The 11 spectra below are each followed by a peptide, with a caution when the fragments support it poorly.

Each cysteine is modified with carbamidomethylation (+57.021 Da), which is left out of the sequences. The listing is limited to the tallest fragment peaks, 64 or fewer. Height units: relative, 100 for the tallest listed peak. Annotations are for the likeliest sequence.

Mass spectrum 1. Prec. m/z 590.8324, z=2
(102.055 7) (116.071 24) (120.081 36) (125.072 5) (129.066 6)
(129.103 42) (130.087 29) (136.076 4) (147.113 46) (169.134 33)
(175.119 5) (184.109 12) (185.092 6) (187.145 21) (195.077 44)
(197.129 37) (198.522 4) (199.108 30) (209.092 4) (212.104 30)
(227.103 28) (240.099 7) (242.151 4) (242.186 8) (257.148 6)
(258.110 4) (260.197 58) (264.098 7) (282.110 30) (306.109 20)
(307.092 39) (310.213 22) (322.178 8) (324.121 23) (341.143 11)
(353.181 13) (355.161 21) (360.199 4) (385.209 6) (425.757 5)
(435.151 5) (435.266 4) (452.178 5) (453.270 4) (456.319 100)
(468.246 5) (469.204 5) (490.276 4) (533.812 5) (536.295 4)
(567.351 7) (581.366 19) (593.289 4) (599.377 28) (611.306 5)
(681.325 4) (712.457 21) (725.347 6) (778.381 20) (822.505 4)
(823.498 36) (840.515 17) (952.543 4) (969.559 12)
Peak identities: y4+ = 456.319, y2+ = 260.197, y1+ = 147.113, b2-NH3+ = 195.077, y1-H2O+ = 129.103, PV internal = 197.129, y7-NH3+ = 823.498, PV-CO internal = 169.134, PE-CO internal = 199.108, b2+ = 212.104, y1-NH3+ = 130.087, y5+ = 599.377, PE internal = 227.103, b3-NH3+ = 324.121, PVL internal = 310.213, PEQ internal = 355.161, y6+ = 712.457, y5-H2O+ = 581.366, y7+ = 840.515, a2+ = 184.109, y8+ = 969.559, b3+ = 341.143, y2-H2O+ = 242.186, EQ-H2O internal = 240.099, imm(E) = 102.055, LE[+14.0157] internal = 257.148, b6+ = 725.347, QLE[+14.0157] internal = 385.209, b4+ = 469.204, b4-NH3+ = 452.178, PEQLE[+14.0157] internal = 611.306, y9++ = 533.812, PEQL internal = 468.246, PE-H2O internal = 209.092, LE[+14.0157]PV internal = 453.270, y7-H2O+ = 822.505, EQ internal = 258.110, QL internal = 242.151, y8-NH3+ = 952.543
Rank 1: NPEQLE[+14.0157]PVLK
Conf.: 90%
Could also be: none close

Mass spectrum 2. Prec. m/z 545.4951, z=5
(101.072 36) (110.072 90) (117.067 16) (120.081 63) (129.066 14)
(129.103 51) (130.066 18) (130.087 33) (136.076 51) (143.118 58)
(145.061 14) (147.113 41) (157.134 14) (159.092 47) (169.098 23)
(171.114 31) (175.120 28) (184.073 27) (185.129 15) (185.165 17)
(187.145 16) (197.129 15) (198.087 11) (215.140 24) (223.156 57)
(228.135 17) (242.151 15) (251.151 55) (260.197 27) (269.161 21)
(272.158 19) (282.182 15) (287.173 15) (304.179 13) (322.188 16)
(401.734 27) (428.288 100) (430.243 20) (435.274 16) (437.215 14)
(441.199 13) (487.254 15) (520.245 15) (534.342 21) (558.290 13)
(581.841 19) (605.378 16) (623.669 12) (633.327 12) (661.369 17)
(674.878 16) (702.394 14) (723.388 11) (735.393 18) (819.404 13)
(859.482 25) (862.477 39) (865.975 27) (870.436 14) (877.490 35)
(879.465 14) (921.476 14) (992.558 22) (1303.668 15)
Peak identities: y4+ = 428.288, imm(H) = 110.072, y1-H2O+ = 129.103, imm(W) = 159.092, y1+ = 147.113, a2+ = 101.072, y1-NH3+ = 130.087, y2+ = 260.197, y16++ = 865.975, y9+ = 992.558, y5++ = 272.158, y11++ = 581.841, GLG internal = 228.135, y12++ = 674.878, b3+ = 242.151, PAL internal = 282.182, ADLH internal = 437.215, b2+ = 129.066, y13-H2O++ = 723.388
Rank 1: GAIGSGIADLHGPLDWGLGHVRDPALK picked at isotope +1
Conf.: 90%
Could also be: none close

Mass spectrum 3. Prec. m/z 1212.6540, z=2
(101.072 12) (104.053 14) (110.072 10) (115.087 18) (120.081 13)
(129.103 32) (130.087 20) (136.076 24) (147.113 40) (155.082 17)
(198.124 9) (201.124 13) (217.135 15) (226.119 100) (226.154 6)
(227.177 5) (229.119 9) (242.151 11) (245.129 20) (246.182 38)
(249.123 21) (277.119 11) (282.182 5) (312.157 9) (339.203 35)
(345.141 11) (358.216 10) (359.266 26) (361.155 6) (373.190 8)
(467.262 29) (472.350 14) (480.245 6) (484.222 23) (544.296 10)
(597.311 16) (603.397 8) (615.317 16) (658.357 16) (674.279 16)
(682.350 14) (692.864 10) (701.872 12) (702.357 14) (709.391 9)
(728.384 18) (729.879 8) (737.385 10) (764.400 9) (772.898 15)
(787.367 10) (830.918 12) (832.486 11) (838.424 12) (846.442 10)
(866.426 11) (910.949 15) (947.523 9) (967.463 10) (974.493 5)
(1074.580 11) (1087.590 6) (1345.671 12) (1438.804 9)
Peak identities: y1+ = 147.113, y2+ = 246.182, PQL internal = 339.203, y1-H2O+ = 129.103, PQLQ internal = 467.262, y3+ = 359.266, b4-H2O+ = 484.222, a2+ = 249.123, y1-NH3+ = 130.087, b5-H2O+ = 597.311, b5+ = 615.317, b16++ = 910.949, imm(M) = 104.053, y4+ = 472.350, b11++ = 682.350, imm(F) = 120.081, b14-H2O++ = 830.918, b11-H2O+ = 1345.671, imm(Q) = 101.072, DSAA internal = 345.141, b2+ = 277.119, y8+ = 832.486, b15-H2O++ = 866.426, b17-H2O++ = 967.463, MLL internal = 358.216, imm(H) = 110.072, y9+ = 947.523, PQLQLE internal = 709.391, y13+ = 1438.804, FPQ internal = 373.190, b12-H2O++ = 729.879, y5+ = 603.397, SAAM internal = 361.155
Rank 1: EFPQLQLEHQLIDSAAMLLVK picked at isotope +1
Conf.: 98%
Could also be: none close

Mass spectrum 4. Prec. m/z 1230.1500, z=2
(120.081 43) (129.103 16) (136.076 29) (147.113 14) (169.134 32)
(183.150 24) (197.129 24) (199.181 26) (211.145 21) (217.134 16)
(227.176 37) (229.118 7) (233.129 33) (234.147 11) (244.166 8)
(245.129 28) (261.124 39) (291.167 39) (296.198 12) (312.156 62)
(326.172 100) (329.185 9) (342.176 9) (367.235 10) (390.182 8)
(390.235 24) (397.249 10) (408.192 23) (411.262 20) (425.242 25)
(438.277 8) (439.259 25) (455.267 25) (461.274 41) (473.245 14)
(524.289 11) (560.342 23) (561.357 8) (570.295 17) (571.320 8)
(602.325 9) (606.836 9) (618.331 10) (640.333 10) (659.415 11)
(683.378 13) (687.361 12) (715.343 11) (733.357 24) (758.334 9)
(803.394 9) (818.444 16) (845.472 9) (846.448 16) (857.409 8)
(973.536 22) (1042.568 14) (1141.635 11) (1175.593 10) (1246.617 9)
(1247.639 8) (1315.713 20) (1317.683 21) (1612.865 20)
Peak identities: PLD internal = 326.172, imm(F) = 120.081, y5+ = 461.274, b2+ = 261.124, y3+ = 291.167, a2+ = 233.129, PV-CO internal = 169.134, imm(Y) = 136.076, PF internal = 245.129, PLDL internal = 439.259, DLPV internal = 425.242, PFPL internal = 455.267, y4+ = 390.235, PV internal = 197.129, b6+ = 733.357, PL-CO internal = 183.150, y6+ = 560.342, b3+ = 408.192, y11+ = 973.536, PL internal = 211.145, y15+ = 1317.683, y18+ = 1612.865, PFPLD internal = 570.295, y1-H2O+ = 129.103, a7+ = 818.444, b7+ = 846.448, PF-CO internal = 217.134, y1+ = 147.113, b9+ = 1042.568, PFPLDL internal = 683.378, PVV internal = 296.198, y2+ = 234.147, b10+ = 1141.635, y7+ = 659.415, b6-H2O+ = 715.343, b5+ = 618.331, y13+ = 1175.593, PVVA internal = 367.235, y14+ = 1246.617, y9+ = 845.472, VAAS internal = 329.185, b3-H2O+ = 390.182, LD internal = 229.118
Rank 1: YPFPLDLPVVAASDGAGEVVAVGSK picked at isotope +1
Conf.: 99%
Could also be: none close

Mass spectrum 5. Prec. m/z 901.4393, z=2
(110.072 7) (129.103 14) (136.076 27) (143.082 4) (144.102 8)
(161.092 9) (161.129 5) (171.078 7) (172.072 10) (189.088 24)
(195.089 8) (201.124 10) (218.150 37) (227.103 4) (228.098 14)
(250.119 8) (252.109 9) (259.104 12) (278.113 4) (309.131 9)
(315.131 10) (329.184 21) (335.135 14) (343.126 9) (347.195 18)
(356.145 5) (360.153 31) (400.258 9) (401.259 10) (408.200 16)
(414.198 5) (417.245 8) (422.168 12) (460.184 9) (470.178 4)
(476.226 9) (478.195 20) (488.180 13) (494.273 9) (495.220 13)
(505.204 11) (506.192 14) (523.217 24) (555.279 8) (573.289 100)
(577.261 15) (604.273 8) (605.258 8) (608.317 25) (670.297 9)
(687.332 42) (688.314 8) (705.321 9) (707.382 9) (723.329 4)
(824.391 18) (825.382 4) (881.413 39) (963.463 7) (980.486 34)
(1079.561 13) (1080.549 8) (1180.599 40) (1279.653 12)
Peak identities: none
Rank 1: unassigned

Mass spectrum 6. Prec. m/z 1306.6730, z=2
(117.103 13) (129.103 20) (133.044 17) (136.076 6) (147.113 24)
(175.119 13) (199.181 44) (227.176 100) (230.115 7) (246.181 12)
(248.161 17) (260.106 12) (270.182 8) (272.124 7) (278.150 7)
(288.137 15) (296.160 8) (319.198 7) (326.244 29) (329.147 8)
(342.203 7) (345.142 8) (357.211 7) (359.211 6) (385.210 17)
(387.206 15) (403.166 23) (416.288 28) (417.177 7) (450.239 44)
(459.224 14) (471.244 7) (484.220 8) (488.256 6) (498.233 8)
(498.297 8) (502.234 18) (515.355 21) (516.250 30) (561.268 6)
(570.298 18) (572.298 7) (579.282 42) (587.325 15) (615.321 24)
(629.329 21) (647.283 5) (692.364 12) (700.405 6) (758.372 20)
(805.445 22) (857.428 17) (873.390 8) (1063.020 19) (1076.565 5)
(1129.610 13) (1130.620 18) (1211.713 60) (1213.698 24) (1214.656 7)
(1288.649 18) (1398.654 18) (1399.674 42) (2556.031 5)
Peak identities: b2+ = 227.176, a2+ = 199.181, b3+ = 326.244, y4+ = 416.288, y1+ = 147.113, y5+ = 515.355, y1-H2O+ = 129.103, y11+ isotope = 1130.620, imm(C(cam)) = 133.044, DVGL internal = 385.210, PPTY internal = 459.224, y11+ = 1129.610, y2+ = 246.181, PPT internal = 296.160, VND internal = 329.147, VGL internal = 270.182, PPT-H2O internal = 278.150, DVG internal = 272.124, imm(Y) = 136.076, PPTYGM internal = 647.283
Rank 1: ILVCPPTYGMYSVSAQVNDVGLVK picked at isotope +2
Conf.: 90%
Could also be: none close

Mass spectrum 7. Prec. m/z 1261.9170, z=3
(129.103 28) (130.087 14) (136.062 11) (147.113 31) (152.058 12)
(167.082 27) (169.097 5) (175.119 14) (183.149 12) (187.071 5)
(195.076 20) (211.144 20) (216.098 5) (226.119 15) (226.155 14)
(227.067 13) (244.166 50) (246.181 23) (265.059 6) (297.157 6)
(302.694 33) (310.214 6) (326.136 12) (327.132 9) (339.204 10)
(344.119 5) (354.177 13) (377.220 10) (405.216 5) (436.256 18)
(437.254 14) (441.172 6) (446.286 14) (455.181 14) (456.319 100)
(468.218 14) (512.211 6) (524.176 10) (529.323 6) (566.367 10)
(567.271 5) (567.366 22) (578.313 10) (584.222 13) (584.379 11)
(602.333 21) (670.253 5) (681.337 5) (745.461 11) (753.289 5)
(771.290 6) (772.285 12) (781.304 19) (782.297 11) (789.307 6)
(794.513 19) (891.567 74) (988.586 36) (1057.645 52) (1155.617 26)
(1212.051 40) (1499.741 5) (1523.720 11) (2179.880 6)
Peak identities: y4+ = 456.319, y8+ = 891.567, y10-H3PO4+ = 1057.645, y1+ = 147.113, y1-H2O+ = 129.103, y10+ = 1155.617, y2+ = 246.181, y7+ = 794.513, PPIQ internal = 436.256, y8++ = 446.286, PQQN internal = 468.218, y1-NH3+ = 130.087, PQQ internal = 354.177, y5+ = 584.379, PIQ internal = 339.204, y10++ = 578.313, PLV internal = 310.214, b9-H2O+ = 771.290, b9+ = 789.307, y10-H3PO4++ = 529.323, AQP internal = 297.157, GSA internal = 216.098, b4+ = 344.119, PQQNVN internal = 681.337
Rank 1: NGGDGSAETPQQNVNTGEGGVGTGGGEAQPS[+79.9663]PPIQPLVK picked at isotope +2
Conf.: 50%
Could also be: none close

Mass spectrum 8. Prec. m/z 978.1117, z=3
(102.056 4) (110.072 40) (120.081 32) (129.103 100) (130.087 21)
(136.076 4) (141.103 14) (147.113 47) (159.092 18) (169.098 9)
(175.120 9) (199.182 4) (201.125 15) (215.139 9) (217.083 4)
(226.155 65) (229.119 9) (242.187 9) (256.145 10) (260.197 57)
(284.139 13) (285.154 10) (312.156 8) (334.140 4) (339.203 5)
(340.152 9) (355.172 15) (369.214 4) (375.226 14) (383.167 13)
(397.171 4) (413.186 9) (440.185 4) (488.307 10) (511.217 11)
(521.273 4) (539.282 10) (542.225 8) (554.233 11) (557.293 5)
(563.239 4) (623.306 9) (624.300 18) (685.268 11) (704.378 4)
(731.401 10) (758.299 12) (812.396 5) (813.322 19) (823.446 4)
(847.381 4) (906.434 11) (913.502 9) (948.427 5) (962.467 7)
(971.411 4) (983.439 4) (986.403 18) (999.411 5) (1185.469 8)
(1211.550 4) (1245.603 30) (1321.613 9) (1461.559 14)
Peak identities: y1-H2O+ = 129.103, PK internal = 226.155, y2+ = 260.197, y1+ = 147.113, imm(H) = 110.072, imm(F) = 120.081, y10+ = 1245.603, y1-NH3+ = 130.087, b8+ = 813.322, imm(W) = 159.092, a4+ = 355.172, DI-CO internal = 201.125, y3+ = 375.226, b13+ = 1461.559, PW internal = 284.139, b4+ = 383.167, PWEETD internal = 758.299, b6+ = 554.233, b7+ = 685.268, y4+ = 488.307, PW-CO internal = 256.145, y2-H2O+ = 242.187, y10++ = 623.306, DI internal = 229.119, PWEE internal = 542.225, b11+ = 1185.469, y8+ = 962.467, b9+ = 999.411, b5+ = 440.185, imm(E) = 102.056, TD internal = 217.083, a9+ = 971.411, b7-H2O++ = 334.140, y6+ = 704.378
Rank 1: SSAHGNMQWGEFEPKPWEETDIDIK picked at isotope +1
Conf.: 99%
Could also be: none close

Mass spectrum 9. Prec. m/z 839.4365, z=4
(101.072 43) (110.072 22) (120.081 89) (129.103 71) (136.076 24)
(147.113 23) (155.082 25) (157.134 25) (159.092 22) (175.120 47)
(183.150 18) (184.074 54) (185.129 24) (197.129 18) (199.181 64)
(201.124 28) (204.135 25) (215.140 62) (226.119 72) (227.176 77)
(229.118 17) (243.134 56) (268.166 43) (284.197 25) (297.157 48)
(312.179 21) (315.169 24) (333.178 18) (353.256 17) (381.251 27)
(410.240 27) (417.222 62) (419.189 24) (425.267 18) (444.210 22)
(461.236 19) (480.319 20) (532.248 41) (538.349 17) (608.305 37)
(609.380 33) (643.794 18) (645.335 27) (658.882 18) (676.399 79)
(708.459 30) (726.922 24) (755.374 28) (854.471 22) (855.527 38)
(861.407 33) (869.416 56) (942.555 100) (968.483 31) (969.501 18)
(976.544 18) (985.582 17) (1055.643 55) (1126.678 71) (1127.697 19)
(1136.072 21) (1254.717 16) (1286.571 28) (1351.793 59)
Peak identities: imm(F) = 120.081, y1-H2O+ = 129.103, y7+ = 869.416, imm(Q) = 101.072, y5+ = 608.305, y8+ = 968.483, y6+ = 755.374, y2+ = 204.135, y3-H2O+ = 315.169, y1+ = 147.113, y4-NH3+ = 444.210, b8-H2O+ = 854.471, b20++ = 1136.072, y4+ = 461.236, y3+ = 333.178, b9+ = 985.582
Rank 1: VKDFPLATLPETRPETSCLDIVNFFQEGK picked at isotope +3
Conf.: 90%
Could also be: none close

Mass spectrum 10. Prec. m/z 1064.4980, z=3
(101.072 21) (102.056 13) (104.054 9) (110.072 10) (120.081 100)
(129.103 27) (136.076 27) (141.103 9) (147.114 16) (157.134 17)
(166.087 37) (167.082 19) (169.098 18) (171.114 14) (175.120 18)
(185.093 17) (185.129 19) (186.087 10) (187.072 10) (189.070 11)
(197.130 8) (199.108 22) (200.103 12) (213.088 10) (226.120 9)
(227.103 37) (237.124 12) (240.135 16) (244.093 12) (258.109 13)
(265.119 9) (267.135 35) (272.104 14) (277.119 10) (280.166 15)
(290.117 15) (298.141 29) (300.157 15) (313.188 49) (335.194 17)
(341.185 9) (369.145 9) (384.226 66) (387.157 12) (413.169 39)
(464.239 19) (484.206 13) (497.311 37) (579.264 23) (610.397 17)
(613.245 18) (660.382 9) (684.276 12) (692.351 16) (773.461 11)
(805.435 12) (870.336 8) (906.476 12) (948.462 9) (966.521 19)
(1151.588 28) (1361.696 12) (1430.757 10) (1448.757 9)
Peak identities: y11+ = 1151.588, y1-H2O+ = 129.103, imm(Y) = 136.076, y5+ = 579.264, imm(Q) = 101.072, y4+ = 464.239, y3+ = 335.194, y6+ = 692.351, y1+ = 147.114, b3+ = 290.117, IDA internal = 300.157, b3-H2O+ = 272.104, imm(E) = 102.056, y7+ = 805.435, y8+ = 906.476, b2+ = 189.070, y14-H2O+ = 1430.757, imm(M) = 104.054, y14+ = 1448.757, b9-H2O+ = 948.462
Rank 1: GMTYTIDALLGQNS[+79.9663]PTPSISGTTLLDESTK
Conf.: 30%
Could also be: GMTYTIDALLGQNSPT[+79.9663]PSISGTTLLDESTK (prob. 30%); GMTYT[+79.9663]IDALLGQNSPTPSISGTTLLDESTK (prob. 20%)
Localization is not certain.

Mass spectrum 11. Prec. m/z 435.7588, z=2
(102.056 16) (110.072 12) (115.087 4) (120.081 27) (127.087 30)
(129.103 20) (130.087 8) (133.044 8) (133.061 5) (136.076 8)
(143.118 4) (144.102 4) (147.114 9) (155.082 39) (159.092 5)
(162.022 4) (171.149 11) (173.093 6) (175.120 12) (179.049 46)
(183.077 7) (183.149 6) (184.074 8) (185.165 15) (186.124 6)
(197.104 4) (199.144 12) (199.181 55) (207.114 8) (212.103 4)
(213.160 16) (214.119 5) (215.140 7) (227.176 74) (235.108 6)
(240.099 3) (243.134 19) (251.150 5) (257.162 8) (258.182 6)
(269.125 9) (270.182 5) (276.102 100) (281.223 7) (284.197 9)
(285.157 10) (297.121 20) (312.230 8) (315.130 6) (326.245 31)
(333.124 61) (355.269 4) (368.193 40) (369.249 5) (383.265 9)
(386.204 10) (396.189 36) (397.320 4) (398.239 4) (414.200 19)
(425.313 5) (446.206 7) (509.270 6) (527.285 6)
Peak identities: y2+ = 276.102, b2+ = 227.176, y3+ = 333.124, a2+ = 199.181, y1+ = 179.049, b3+ = 326.245, LVV internal = 312.230, imm(C(cam)) = 133.044, y4+ = 446.206, VVIG internal = 369.249, b4+ = 425.313, VIG internal = 270.182, a4+ = 397.320
Rank 1: LLVVIGPC
Conf.: 99%
Could also be: none close

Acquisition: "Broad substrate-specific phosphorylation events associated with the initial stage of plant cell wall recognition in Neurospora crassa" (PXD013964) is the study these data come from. The sample under study is from Neurospora crassa. Protease for the digest: trypsin. The instrument used was Q Exactive.